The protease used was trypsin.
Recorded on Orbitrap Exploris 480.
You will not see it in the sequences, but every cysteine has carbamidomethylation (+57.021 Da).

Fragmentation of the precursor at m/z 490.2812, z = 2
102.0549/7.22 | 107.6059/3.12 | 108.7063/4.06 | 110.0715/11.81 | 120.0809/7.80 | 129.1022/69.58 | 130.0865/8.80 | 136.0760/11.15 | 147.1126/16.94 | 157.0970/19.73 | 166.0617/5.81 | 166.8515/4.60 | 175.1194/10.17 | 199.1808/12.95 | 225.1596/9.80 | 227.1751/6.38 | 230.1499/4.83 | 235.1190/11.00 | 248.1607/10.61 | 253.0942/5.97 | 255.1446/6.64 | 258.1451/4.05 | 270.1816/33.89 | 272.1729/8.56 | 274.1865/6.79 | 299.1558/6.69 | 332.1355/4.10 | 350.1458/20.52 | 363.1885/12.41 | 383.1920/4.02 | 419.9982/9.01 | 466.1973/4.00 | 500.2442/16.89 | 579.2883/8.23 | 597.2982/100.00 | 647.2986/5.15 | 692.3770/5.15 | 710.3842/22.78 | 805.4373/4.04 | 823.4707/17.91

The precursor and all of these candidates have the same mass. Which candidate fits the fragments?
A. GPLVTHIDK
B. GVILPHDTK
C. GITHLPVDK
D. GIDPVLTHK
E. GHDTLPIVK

The answer is B.

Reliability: 99%
Peak assignments: 147.1126 = y1+; 248.1607 = y2+; 363.1885 = y3+; 500.2442 = y4+; 597.2982 = y5+; 299.1558 = y5++; 710.3842 = y6+; 823.4707 = y7+; 157.0970 = b2+; 270.1816 = b3+; 130.0865 = y1-NH3+; 230.1499 = y2-H2O+; 579.2883 = y5-H2O+; 692.3770 = y6-H2O+; 129.1022 = a2+; 199.1808 = int IL-CO; 227.1751 = int IL; 235.1190 = int PH; 253.0942 = int HD; 350.1458 = int PHD; 110.0715 = imm H